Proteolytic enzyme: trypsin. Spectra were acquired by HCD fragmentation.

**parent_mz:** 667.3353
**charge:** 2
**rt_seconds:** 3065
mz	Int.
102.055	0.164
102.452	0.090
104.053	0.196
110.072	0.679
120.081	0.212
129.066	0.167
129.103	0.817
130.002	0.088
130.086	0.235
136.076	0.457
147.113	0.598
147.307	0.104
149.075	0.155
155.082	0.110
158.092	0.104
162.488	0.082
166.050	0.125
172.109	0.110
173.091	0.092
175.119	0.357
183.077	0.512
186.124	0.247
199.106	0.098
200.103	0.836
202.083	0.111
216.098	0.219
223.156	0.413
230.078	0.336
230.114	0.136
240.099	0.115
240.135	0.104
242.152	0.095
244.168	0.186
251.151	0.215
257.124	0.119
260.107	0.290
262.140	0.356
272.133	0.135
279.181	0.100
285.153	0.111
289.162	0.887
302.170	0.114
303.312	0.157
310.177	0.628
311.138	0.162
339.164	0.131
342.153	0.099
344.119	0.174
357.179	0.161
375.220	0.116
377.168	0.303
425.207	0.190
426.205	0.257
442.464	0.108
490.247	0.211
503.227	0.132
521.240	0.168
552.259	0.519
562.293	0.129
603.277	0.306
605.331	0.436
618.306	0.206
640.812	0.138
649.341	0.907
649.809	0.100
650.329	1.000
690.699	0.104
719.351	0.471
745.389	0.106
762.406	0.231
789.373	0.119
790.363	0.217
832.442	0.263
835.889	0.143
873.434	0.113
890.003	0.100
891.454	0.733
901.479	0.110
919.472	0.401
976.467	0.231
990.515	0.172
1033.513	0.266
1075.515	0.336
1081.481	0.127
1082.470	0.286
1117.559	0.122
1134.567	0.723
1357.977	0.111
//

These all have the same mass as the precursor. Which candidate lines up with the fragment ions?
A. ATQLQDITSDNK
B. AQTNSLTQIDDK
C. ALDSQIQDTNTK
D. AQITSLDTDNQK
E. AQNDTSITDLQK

B; AQTNSLTQIDDK. Counting the matched b and y ions gives 3 for A, 11 for B, 1 for C, 3 for D and 3 for E.

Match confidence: very strong
Peaks accounted for: 200.103: b2, 129.103: y1-H2O, 1134.567: y10, 147.113: y1, 183.077: b2-NH3, 719.351: y6, 919.472: y8, 262.140: y2, 377.168: y3, 1033.513: y9, 832.442: y7, 130.086: y1-NH3, 490.247: y4, 618.306: y5, 357.179: internal QID, 302.170: internal SLT, 172.109: a2, 901.479: y8-H2O